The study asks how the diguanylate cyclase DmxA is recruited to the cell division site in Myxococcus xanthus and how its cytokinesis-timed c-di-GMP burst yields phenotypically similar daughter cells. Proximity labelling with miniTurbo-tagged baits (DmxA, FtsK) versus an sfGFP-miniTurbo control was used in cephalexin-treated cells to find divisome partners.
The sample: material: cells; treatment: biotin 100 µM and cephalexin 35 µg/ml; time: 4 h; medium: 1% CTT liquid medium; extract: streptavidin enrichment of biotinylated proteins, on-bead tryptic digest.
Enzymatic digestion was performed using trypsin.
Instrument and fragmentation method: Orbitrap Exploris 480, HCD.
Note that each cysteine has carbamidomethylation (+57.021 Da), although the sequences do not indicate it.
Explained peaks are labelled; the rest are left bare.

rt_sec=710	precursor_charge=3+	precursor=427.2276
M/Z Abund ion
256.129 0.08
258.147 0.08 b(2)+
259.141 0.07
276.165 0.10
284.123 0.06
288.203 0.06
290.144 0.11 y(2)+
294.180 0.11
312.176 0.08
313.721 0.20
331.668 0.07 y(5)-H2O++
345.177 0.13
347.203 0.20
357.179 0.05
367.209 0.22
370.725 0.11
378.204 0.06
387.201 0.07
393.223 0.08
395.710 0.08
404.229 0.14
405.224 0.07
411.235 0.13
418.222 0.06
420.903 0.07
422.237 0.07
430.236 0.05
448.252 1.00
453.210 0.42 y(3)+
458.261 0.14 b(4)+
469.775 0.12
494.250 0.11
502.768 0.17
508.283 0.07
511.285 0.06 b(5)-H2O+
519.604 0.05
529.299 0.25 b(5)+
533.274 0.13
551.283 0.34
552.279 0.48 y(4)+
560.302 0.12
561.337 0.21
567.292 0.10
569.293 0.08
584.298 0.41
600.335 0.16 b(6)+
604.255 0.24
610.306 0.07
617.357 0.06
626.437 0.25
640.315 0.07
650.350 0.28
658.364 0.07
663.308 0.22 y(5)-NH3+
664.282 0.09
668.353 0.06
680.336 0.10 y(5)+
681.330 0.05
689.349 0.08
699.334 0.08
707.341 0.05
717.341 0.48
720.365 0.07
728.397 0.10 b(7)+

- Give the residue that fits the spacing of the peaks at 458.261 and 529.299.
  Here the gap is 71.038, a match for alanine (A) with its residue mass of 71.037.

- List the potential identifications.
  1. KETVAAQVYDR | 99%

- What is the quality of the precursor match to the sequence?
  The theoretical m/z is 427.2262, which gives an error of +3.2 ppm.

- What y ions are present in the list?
  y2, y3, y4 and y5.

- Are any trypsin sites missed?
  Number missed: 1, directly after K1.